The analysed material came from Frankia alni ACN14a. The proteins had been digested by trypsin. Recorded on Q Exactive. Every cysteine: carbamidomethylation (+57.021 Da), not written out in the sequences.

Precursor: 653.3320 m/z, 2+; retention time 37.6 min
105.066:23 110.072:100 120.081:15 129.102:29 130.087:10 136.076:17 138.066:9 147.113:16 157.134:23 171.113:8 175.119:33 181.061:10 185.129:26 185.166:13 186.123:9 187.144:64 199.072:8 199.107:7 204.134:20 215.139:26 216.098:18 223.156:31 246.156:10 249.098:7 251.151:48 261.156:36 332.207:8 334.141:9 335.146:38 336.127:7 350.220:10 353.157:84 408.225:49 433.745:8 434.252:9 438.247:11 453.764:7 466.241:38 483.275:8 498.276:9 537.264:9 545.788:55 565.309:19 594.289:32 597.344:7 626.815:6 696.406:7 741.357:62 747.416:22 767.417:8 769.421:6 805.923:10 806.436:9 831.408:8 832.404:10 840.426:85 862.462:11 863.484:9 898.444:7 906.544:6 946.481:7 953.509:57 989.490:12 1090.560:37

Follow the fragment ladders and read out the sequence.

Precursor record: m/z 653.3320 | charge 2+ | neutral mass 1304.649 Da.

From the C-terminus, the y series, with water plus one proton (19.018) as its origin:
y1 147.113: +128.095 = K
y2 204.134: +57.021 = G
y3 261.156: +57.022 = G
y4 408.225: +147.069 = F
y5 537.264: +129.039 = E
y6 594.289: +57.025 = G
y7 741.357: +147.068 = F
y8 840.426: +99.069 = V
y9 953.509: +113.083 = L/I
y10 1090.560: +137.051 = H
What is left from the last y ion to MH+: 215.10 = a gap, perhaps N + T, or Q + S

b series, read from the N-terminus, starting from a proton (1.007):
b2 216.098: +215.091 = a gap, perhaps N + T, or Q + S
b3 353.157: +137.059 = H
b4 466.241: +113.084 = L/I
b5 565.309: +99.068 = V
b 898.444: +333.135 = a gap, perhaps F + W

Putting the steps together: [215.091 Da]HLVFGEFGGK. This is not a full sequence. L stands for leucine or isoleucine, which have the same mass.

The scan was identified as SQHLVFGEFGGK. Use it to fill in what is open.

215.091 Da is SQ, whose residues add up to 215.091.
Whole peptide: calculated 1304.651 Da, measured 1304.649.

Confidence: 99%
Peak assignments: {"110.07": "imm. H", "120.08": "imm. F", "129.10": "y1-H2O", "130.09": "y1-NH3", "147.11": "y1", "186.12": "y2-H2O", "199.07": "b2-NH3", "204.13": "y2", "216.10": "b2", "223.16": "HL-CO internal", "251.15": "HL internal", "261.16": "y3", "334.14": "FGE internal", "335.15": "b3-H2O", "336.13": "b3-NH3", "350.22": "HLV internal", "353.16": "b3", "408.23": "y4", "438.25": "a4", "466.24": "b4", "537.26": "y5", "545.79": "y10(2+)", "565.31": "b5", "594.29": "y6", "741.36": "y7", "840.43": "y8", "898.44": "b8", "953.51": "y9", "1090.56": "y10"}